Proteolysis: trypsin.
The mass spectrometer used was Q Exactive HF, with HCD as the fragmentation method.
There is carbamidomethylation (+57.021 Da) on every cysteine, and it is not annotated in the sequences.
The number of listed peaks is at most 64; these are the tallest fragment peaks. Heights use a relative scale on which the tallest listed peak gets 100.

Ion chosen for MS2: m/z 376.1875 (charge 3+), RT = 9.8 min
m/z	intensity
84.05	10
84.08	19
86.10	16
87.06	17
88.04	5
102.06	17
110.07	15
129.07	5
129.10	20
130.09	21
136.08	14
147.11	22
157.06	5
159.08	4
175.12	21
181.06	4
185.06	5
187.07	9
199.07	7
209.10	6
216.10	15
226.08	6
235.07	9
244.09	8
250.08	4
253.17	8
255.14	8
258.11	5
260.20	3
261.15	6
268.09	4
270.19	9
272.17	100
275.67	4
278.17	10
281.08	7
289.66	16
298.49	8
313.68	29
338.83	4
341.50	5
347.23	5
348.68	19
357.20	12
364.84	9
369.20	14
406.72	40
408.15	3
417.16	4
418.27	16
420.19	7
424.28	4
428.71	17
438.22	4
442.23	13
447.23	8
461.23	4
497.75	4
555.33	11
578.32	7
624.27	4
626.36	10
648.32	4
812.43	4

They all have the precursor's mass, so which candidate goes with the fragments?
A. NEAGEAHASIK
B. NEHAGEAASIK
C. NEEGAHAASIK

NEAGEAHASIK, candidate A. Counting the matched b and y ions gives 12 for A, 6 for B and 8 for C.

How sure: 99%
Peak assignments:
ion	m/z
y8^2+	406.72
y6^2+	313.68
y1	147.11
y1-NH3	130.09
y1-H2O	129.10
immonium K-NH3	84.08
immonium E	102.06
a1	87.06
y4	418.27
immonium L/I	86.10
a2	216.10
immonium H	110.07
y7-H2O^2+	369.20
y9^2+	442.23
y5	555.33
y6	626.36
immonium E-H2O	84.05
y5^2+	278.17
b2	244.09
b2-H2O	226.08
y3	347.23
int. EAG	258.11
y10-H2O^2+	497.75
y8	812.43
y2	260.20